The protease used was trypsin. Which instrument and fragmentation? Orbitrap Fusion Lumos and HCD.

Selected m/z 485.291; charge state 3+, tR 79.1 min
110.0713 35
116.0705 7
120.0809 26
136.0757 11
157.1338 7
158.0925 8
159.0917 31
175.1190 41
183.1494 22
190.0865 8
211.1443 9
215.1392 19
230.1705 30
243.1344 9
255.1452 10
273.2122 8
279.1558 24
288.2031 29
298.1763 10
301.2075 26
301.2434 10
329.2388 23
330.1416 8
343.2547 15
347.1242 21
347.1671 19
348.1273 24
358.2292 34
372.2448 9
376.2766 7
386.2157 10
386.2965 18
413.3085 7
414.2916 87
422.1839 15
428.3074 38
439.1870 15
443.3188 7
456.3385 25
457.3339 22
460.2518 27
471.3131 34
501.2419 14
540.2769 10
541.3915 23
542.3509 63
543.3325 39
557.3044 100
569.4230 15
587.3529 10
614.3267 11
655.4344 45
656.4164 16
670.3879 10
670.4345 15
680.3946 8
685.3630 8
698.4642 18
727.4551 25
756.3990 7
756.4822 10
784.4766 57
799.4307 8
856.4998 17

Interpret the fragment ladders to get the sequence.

The precursor, m/z 485.291 with charge state 3+, has neutral mass 1452.851 Da.

The y ladder begins at 19.018 (water plus a proton) and is read from the C-terminus:
y1 175.1190: +156.1012 = R
y3 347.1671: +172.0481 = a gap (could be D + G, in either order)
y4 460.2518: +113.0847 = L/I
y5 557.3044: +97.0526 = P
y6 670.3879: +113.0835 = L/I
y7 799.4307: +129.0428 = E
MH+ - last y ion: 654.43 = residues left unassigned

b ladder (N-terminus first), start = proton (1.007):
b1 358.2292: +357.2219 = Q with the terminal +229.16
b2 471.3131: +113.0839 = L/I
b3 542.3509: +71.0378 = A
b4 655.4344: +113.0835 = L/I
b5 784.4766: +129.0422 = E

Putting the steps together: [+229.1629]-QLALELPL(172.0481 Da)R. This is not a full sequence. Read L as L or I.

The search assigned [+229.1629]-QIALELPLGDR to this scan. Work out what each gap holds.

Gap 172.0481 -> GD (172.048)
Its calculated mass is 1452.850 Da, and the precursor gives 1452.851.

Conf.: very strong
Interpreted peaks: y1-17 (158.09), y1 (175.12), intact tag (230.17), y5(2+) (279.16), y3-17 (330.14), y3 (347.17), b1 (358.23), a2 (443.32), y4 (460.25), b2 (471.31), y5-17 (540.28), b3 (542.35), y5 (557.30), b4 (655.43), y6 (670.39), a5 (756.48), b5 (784.48), y7 (799.43)